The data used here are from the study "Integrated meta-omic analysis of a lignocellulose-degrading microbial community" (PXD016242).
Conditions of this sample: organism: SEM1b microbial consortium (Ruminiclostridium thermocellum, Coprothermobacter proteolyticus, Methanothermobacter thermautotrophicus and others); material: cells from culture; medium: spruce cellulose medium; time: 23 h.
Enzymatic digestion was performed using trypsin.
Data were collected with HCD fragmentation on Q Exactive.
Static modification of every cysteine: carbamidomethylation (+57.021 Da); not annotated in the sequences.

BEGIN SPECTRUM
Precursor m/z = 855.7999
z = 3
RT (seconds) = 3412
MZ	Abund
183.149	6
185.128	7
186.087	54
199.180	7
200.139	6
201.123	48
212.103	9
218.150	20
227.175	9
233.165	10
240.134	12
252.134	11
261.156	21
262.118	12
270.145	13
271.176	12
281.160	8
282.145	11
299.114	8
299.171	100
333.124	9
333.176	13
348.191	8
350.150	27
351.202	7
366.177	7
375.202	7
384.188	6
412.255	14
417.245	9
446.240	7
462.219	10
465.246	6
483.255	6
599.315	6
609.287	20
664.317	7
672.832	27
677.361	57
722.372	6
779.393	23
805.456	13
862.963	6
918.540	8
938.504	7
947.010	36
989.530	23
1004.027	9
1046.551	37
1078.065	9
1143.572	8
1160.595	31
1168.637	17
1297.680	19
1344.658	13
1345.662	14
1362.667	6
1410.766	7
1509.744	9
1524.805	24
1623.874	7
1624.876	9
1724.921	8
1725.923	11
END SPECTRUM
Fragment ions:
185.128: int AI
186.087: b2
199.180: int IL-CO
201.123: int TV
212.103: int NP
227.175: int IL
252.134: int PAT-H2O
261.156: y2
262.118: int FN
270.145: int PAT
271.176: a3
281.160: b3-H2O
282.145: b3-NH3
299.171: b3
375.202: int LFN
384.188: int NPAT
412.255: b4
417.245: y4
446.240: int KPYG
483.255: int PATVN
677.361: y6
805.456: y7
862.963: y15++
918.540: y8
938.504: y17-NH3++
947.010: y17++
1004.027: y18++
1168.637: y10
1297.680: y11
1410.766: y12
1524.805: y13
1623.874: y14
1624.876: y14 isotope
1724.921: y15
1725.923: y15 isotope
What it could be:
1. NAILFNPATVNLESYLKPYGVNK (very strong)
Modifications: none
Monoisotopic mass: 2564.3639 Da
Bond coverage: 16 of 22
Protein: DUF2974 domain-containing protein (Cthe_0002, A3DBB5)
Species: Acetivibrio thermocellus
Order not fixed by the main ion series: N1-A2, P7-A8, S14-Y15, P18-Y19, G20-V21, N22-K23